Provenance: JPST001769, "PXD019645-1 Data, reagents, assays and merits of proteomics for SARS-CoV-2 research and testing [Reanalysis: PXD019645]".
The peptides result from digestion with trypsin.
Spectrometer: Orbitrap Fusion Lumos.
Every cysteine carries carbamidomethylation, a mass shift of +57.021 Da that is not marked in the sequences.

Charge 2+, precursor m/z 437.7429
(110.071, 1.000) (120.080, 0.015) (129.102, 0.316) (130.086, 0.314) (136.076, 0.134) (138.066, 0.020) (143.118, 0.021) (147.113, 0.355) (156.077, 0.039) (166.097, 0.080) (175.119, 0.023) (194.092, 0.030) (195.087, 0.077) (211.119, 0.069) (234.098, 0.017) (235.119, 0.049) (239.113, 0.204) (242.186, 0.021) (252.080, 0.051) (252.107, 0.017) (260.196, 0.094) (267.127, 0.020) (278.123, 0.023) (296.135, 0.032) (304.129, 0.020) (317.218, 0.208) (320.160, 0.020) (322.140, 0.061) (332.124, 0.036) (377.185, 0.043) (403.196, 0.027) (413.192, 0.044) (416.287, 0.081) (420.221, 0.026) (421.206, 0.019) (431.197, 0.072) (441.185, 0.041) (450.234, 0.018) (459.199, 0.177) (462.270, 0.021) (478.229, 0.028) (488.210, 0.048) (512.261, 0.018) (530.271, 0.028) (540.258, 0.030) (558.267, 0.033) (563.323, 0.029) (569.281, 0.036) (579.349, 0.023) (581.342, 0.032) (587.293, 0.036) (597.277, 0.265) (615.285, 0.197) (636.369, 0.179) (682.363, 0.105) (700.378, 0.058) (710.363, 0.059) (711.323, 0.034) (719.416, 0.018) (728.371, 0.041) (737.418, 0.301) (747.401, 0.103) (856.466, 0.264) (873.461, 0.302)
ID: HTGYVGLK - 99%
PTMs: none; Calculated monoisotopic mass: 873.4709 Da; Intensity explained: 72%; Measured neutral mass: 873.471 Da; Order not shown by the fragments: none
Assigned peaks: [(110.071, "immonium H"), (147.113, "y1"), (129.102, "y1-H2O"), (130.086, "y1-NH3"), (737.418, "y7"), (597.277, "b6-H2O"), (317.218, "y3"), (239.113, "b2"), (615.285, "b6"), (636.369, "y6"), (459.199, "b4"), (136.076, "immonium Y"), (260.196, "y2"), (416.287, "y4"), (211.119, "a2"), (322.140, "internal TGY"), (710.363, "b7-H2O"), (700.378, "a7"), (728.371, "b7"), (441.185, "b4-H2O"), (587.293, "a6"), (558.267, "b5"), (296.135, "b3"), (540.258, "b5-H2O"), (530.271, "a5"), (278.123, "b3-H2O"), (579.349, "y5"), (242.186, "y2-H2O"), (320.160, "internal GYV"), (304.129, "internal TGY-H2O"), (421.206, "internal TGYV")]